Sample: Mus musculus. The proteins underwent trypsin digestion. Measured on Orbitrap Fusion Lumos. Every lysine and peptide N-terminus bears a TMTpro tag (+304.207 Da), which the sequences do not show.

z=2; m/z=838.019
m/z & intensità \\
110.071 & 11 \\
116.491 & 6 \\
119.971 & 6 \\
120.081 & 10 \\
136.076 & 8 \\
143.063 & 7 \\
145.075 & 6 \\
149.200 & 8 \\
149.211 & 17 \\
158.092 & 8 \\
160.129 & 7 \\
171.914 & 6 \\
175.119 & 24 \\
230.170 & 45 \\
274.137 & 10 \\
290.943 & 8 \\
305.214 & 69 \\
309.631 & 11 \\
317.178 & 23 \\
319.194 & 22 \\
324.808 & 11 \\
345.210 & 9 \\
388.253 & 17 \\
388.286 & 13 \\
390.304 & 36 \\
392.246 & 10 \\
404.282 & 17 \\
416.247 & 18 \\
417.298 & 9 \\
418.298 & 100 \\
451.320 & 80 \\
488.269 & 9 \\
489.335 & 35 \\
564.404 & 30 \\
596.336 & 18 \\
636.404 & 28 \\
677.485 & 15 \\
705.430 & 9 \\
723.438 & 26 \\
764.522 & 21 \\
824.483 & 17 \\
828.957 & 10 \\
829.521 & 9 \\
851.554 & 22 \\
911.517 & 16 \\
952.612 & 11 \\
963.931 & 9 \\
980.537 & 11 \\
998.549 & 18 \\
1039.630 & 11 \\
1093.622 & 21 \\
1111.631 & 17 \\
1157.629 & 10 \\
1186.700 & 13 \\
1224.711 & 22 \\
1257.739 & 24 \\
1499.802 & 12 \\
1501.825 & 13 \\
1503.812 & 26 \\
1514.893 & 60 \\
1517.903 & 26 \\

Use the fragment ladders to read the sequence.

With m/z 838.019 and charge 2+, the precursor has a neutral mass of 1674.023 Da.

Reading from the C-terminal end, the y series starts at water plus a proton (19.018):
y1 451.320: +432.302 = K(+304.21)
y2 564.404: +113.084 = L/I
y3 677.485: +113.081 = L/I
y4 764.522: +87.037 = S
y5 851.554: +87.032 = S
y7 1039.630: +188.076 = a gap consistent with G + M, or S + T
y8 1186.700: +147.070 = F
y9 1257.739: +71.039 = A
From the final y ion to the whole peptide (MH+): 417.29 = L/I with the terminal +304.21

b series (read from the N-terminus; start 1.007, a proton):
b1 418.298: +417.291 = L/I with the terminal +304.21
b2 489.335: +71.037 = A
b3 636.404: +147.069 = F
b4 723.438: +87.034 = S
b5 824.483: +101.045 = T
b6 911.517: +87.034 = S
b7 998.549: +87.032 = S
b8 1111.631: +113.082 = L/I
b9 1224.711: +113.080 = L/I
MH+ less water exceeds the last b ion by 432.31, corresponding to K(+304.21)

For the matched peptide, IAFSTSSLLK, the calculated mass is 1674.021 Da. Telling L from I takes more than these masses.

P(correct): 0.99
Peaks accounted for:
immonium F: 120.081
whole tag: 305.214
a1: 390.304
b1: 418.298
y1: 451.320
b2: 489.335
y2: 564.404
b3: 636.404
y3: 677.485
b4-H2O: 705.430
b4: 723.438
y4: 764.522
b5: 824.483
y5: 851.554
b6: 911.517
b7-H2O: 980.537
b7: 998.549
y7: 1039.630
b8-H2O: 1093.622
b8: 1111.631
y8: 1186.700
b9: 1224.711
y9: 1257.739